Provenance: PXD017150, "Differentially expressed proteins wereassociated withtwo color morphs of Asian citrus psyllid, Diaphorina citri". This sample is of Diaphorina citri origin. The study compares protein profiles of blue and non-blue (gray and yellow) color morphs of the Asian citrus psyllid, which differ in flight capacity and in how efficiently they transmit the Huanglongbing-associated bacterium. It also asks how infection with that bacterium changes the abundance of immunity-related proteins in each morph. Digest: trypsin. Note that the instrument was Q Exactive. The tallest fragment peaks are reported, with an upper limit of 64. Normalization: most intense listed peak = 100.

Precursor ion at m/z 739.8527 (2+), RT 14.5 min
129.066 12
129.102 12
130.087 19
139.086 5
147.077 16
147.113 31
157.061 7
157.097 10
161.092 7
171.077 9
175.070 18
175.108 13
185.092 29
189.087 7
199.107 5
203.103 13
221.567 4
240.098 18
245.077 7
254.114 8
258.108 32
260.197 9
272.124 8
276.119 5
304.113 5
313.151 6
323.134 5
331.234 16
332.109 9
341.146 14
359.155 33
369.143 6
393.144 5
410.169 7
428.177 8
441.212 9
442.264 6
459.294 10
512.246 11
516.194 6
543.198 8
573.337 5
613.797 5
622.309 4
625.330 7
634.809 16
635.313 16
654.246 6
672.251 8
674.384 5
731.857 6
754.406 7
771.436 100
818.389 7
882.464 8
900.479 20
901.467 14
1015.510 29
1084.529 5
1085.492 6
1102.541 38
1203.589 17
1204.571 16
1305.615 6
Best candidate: SSTTSDEPTNQALK (99%)
Molecular formula: C59H99N17O27 | Cleavages seen: 12 of 13 | Source protein: Death-associated protein 1 (LOC103518836, A0A1S3DJB6) | Position in protein: 32-45 | Species: Diaphorina citri | Measured neutral mass: 1477.691 Da
Interpreted peaks: 129.102 y1-H2O, 130.087 y1-NH3, 147.077 a2, 147.113 y1, 157.061 b2-H2O, 161.092 internal ST-CO, 171.077 internal ST-H2O, 175.070 b2, 175.108 internal TT-CO, 185.092 internal TT-H2O, 189.087 internal ST, 199.107 internal PT, 203.103 internal TT, 245.077 internal DE, 258.108 b3-H2O, 260.197 y2, 276.119 b3, 304.113 internal TSD, 313.151 internal PTN, 331.234 y3, 332.109 internal SDE, 359.155 b4-H2O, 441.212 internal PTNQ, 442.264 y4-NH3, 459.294 y4, 512.246 internal PTNQA, 573.337 y5, 625.330 internal PTNQAL, 674.384 y6, 754.406 y7-NH3, 771.436 y7, 882.464 y8-H2O, 900.479 y8, 1015.510 y9, 1084.529 y10-H2O, 1102.541 y10, 1203.589 y11